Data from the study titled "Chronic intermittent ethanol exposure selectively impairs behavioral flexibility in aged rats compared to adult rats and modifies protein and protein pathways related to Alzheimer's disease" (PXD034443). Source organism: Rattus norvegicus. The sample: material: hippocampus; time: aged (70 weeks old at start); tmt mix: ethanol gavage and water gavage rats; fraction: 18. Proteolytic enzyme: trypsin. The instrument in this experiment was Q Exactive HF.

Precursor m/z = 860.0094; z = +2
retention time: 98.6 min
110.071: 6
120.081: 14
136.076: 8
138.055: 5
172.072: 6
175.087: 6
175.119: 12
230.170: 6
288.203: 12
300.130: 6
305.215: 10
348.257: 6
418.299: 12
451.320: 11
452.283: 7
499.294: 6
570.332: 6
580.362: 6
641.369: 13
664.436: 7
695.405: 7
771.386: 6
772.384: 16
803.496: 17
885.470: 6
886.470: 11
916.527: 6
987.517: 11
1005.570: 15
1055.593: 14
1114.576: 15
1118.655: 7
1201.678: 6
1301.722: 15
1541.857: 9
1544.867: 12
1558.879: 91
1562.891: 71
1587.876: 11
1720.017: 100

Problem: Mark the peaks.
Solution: {"803.496": "b5", "1005.570": "b6", "1301.722": "y11", "175.119": "y1", "418.299": "b1", "288.203": "y2", "305.215": "whole tag", "1118.655": "b7", "916.527": "y7"}

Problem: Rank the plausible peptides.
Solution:
- [TMTpro]-LTNGIW[Oxidation]ILAELR (0.90)

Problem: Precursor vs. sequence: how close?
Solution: Since the calculated m/z is 860.0098, the error works out to -0.5 ppm.

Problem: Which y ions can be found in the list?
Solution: y1, y2, y7 and y11.

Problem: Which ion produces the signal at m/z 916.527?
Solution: That peak, m/z 916.527, is y7: the last 7 residues (WILAELR), charge 1+.